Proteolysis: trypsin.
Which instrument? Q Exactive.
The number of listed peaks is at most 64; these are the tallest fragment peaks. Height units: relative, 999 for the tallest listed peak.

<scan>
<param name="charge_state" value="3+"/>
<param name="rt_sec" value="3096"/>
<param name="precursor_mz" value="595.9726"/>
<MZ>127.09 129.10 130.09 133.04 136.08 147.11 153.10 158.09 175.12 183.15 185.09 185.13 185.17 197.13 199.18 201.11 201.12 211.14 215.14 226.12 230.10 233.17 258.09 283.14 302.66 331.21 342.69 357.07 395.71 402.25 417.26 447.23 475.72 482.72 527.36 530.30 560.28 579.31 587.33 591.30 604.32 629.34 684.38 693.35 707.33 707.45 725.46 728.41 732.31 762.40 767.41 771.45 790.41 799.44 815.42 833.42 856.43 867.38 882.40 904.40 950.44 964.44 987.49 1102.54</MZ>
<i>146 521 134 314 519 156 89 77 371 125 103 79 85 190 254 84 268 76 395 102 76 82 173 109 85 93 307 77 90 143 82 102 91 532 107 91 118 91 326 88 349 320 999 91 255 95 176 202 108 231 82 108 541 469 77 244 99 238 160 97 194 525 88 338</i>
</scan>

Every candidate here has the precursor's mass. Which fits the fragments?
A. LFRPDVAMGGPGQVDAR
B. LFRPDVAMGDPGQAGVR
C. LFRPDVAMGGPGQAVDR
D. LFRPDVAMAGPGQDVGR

It's B: LFRPDVAMGDPGQAGVR.

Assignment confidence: very strong
Identified fragments:
  158.09 y1-NH3
  175.12 y1
  233.17 a2
  283.14 internal PGQ
  331.21 y3
  342.69 y7++
  402.25 y4
  417.26 b3
  530.30 y5
  587.33 y6
  629.34 b5
  684.38 y7
  728.41 b6
  771.45 a7
  799.44 b7
  856.43 y9
  1102.54 b10